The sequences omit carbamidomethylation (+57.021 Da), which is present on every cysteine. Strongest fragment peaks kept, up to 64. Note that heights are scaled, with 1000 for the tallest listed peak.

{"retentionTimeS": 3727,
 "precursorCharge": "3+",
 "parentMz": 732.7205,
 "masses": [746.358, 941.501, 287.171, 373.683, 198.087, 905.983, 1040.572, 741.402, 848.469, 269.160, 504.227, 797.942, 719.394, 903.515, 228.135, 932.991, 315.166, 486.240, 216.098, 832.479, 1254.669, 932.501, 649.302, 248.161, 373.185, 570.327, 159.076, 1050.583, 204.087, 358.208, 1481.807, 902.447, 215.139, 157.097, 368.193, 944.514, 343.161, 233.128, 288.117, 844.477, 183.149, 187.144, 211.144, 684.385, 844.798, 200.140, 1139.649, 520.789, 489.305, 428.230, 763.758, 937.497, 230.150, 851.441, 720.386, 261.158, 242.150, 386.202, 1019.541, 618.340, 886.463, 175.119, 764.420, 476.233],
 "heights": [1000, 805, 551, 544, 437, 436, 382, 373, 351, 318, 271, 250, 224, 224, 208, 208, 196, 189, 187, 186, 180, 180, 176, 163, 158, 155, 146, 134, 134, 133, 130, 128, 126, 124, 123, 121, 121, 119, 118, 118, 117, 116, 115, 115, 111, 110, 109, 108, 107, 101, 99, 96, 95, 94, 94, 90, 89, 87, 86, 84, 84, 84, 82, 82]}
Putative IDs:
* GTGVADTINLDVHAITELQTK 0.99
Monoisotopic mass: 2195.1434 Da; Precursor error: -1.7 ppm; Matched intensity: 63%; Cleavages seen: 17 of 20; Organism: Psylliodes chrysocephalus; Precursor neutral mass: 2195.140 Da; Order not shown by the fragments: G1-T2, L18-Q19, T20-K21
Identified fragments:
ion	m/z
int(GV)	157.097
b2	159.076
int(TI-CO)	187.144
b3-H2O	198.087
int(IN-CO)	200.140
int(TI)	215.139
b3	216.098
int(IN)	228.135
y2-H2O	230.150
int(LQ)	242.150
y2	248.161
a4	287.171
int(ADT)	288.117
b4	315.166
int(NLD)	343.161
y3-H2O	358.208
b5-H2O	368.193
b5	386.202
y4	489.305
y9++	520.789
y10++	570.327
y5	618.340
y12++	684.385
y6	719.394
y13++	741.402
y14++	797.942
y7	832.479
y15++	848.469
y8	903.515
y16++	905.983
y17-H2O++	932.501
y17-NH3++	932.991
y17++	941.501
y19++	1019.541
y9	1040.572
y10	1139.649
y11	1254.669
y13	1481.807

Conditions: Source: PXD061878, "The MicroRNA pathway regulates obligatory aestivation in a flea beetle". Origin (species): Psylliodes chrysocephalus. Sample details: material: whole body, adult females (pool of 4). The proteins were cleaved with trypsin. These are HCD spectra acquired on Q Exactive.